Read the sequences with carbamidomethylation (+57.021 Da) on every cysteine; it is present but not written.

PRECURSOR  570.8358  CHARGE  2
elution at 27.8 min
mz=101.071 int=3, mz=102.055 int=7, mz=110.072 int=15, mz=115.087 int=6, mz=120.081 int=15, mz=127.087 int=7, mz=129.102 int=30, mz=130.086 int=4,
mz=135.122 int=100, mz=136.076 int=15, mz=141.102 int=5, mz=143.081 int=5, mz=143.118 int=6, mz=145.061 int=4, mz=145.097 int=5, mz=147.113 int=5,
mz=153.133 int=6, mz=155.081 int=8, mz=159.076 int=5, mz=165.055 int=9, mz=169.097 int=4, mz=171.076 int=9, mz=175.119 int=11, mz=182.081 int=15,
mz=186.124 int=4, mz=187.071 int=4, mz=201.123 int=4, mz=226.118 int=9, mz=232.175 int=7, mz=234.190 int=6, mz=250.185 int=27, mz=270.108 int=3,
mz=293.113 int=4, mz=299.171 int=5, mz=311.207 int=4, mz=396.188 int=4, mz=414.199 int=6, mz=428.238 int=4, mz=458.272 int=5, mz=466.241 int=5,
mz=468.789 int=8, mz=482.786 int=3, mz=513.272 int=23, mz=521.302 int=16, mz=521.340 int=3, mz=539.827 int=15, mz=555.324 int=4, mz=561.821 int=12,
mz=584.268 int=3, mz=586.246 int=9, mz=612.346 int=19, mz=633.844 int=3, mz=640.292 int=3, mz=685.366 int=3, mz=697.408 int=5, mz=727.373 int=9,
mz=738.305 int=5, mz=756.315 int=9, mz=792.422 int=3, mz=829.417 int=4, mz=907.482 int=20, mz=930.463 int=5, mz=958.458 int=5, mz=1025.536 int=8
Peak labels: 153.133 [y1 +K[+6.0201]], 250.185 [y2 +P], 521.340 [y5 +ASL], 907.482 [y9], 521.302 [y10++ +K[+6.0201]], 234.190 [b2 +VK[+6.0201]], 135.122 [y1-H2O], 232.175 [y2-H2O]
Peptide candidates:
1) VK[+6.0201]GDVDASLPK[+6.0201] 0.99
Calculated mass: 1139.6589 Da
Precursor mass error: -1.6 ppm
Intensity explained: 31%
Cleavages seen: 5 of 10
Source protein: AHNAK nucleoprotein (Ahnak, E9Q616)
Residues: 4177-4187
Precursor neutral mass: 1139.657 Da
Order not shown by the fragments: G3-D6, A7-L9

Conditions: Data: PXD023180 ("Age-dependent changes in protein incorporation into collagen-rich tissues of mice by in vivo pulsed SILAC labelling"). The sample was prepared from Mus musculus. Sample conditions: treatment: pulsed SILAC heavy lysine diet. Proteins were digested with trypsin. Fragmentation used: HCD.